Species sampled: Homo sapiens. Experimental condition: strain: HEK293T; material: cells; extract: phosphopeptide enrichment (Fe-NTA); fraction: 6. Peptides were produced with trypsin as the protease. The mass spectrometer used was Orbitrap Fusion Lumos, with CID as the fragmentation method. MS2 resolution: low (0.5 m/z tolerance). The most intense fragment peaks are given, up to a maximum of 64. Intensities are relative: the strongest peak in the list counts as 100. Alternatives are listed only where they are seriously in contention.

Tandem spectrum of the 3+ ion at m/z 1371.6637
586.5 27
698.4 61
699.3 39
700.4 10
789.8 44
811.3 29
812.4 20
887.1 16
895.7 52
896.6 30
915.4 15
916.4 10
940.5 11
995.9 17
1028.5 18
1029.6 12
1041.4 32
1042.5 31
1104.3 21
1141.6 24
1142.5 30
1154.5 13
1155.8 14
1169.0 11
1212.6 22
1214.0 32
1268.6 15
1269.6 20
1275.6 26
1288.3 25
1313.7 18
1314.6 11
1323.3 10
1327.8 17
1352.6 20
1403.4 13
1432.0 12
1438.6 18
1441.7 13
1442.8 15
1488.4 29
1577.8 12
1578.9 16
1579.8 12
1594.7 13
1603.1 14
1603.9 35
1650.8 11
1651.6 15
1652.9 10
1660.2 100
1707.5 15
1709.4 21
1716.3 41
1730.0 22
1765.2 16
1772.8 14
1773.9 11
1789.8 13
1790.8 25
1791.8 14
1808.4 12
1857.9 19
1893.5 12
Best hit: [TMT6plex]-LQDISELLATGAGLS[Phospho]ESEAEPDGDHNITELPQAVAGR
How sure: toss-up, 45%
Alternatives: [TMT6plex]-LQDISELLATGAGLSES[Phospho]EAEPDGDHNITELPQAVAGR (toss-up, 45%); [TMT6plex]-LQDISELLAT[Phospho]GAGLSESEAEPDGDHNITELPQAVAGR (long shot, 5%)
Protein match: Suppressor of SWI4 1 homolog (PPAN, Q9NQ55) | Position in protein: 224-260 | Protein's organism: Homo sapiens
Interpreted peaks (first sequence): y7 698.4, y15++ 789.8, y8 811.3, y17++ 895.7, b6 915.4, b6 isotope 916.4, y9 940.5, y19++ 995.9, b7 1028.5, b7 isotope 1029.6, y10 1041.4, b8 1141.6, y11 1154.5, b9 1212.6, y12 1268.6, b10 1313.7, b10 isotope 1314.6, b12 1441.7, y15 1577.8, b29++ 1651.6, y17-NH3 or y35-H3PO4++ 1772.8, y17 1789.8